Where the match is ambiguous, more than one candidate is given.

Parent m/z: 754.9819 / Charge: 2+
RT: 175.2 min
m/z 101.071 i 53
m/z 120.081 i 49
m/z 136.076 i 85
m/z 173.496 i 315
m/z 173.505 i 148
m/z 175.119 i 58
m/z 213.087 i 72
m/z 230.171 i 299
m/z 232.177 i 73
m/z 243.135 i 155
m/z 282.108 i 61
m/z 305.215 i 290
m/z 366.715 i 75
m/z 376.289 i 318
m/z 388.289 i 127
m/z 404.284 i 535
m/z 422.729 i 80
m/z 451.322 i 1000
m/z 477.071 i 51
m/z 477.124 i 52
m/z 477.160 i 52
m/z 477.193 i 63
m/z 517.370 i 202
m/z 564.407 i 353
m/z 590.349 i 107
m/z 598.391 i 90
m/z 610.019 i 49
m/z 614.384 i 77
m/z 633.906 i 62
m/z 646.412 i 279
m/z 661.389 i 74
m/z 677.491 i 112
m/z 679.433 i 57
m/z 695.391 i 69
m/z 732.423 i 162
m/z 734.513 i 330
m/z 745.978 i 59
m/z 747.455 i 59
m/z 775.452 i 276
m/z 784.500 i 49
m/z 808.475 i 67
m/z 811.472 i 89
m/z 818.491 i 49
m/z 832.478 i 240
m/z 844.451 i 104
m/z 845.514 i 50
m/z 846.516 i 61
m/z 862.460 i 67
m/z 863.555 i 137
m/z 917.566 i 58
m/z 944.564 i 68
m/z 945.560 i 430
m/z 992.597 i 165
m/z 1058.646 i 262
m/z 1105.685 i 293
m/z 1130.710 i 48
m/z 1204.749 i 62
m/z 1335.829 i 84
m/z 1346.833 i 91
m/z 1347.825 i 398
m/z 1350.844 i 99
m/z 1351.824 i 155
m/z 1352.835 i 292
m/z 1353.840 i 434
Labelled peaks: 243.135 [internal LE] | 305.215 [intact tag] | 376.289 [a1] | 404.284 [b1] | 451.322 [y1] | 517.370 [b2] | 564.407 [y2] | 646.412 [b3] | 677.491 [y3] | 734.513 [y4] | 745.978 [parent-H2O++] | 747.455 [a4] | 775.452 [b4] | 832.478 [b5] | 863.555 [y5] | 917.566 [a6] | 945.560 [b6] | 992.597 [y6] | 1058.646 [b7] | 1105.685 [y7]
Peptide call: [TMTpro]-VLEEGLLK[TMTpro] [confident]
Mods: a TMTpro tag on the N-terminus and a TMTpro tag on K8
Chemical formula: C57[13C]14H123N11[15N]4O19
Monoisotopic mass: 1507.9471 Da
Mass error: +1.4 ppm
Share of listed intensity explained: 54%
Bond coverage: 7 of 7
Organism: Mus musculus
Measured neutral mass: 1507.949 Da

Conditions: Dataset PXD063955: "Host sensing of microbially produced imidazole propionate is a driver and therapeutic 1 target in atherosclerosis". Sample origin: Mus musculus. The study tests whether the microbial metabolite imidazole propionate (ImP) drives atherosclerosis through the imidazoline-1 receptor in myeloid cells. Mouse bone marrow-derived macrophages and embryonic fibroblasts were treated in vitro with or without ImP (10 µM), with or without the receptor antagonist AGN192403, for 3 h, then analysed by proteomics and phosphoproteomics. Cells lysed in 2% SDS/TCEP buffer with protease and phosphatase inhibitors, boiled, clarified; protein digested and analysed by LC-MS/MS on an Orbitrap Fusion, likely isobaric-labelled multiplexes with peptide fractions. The digest was prepared with trypsin. Instrument: Orbitrap Fusion, HCD.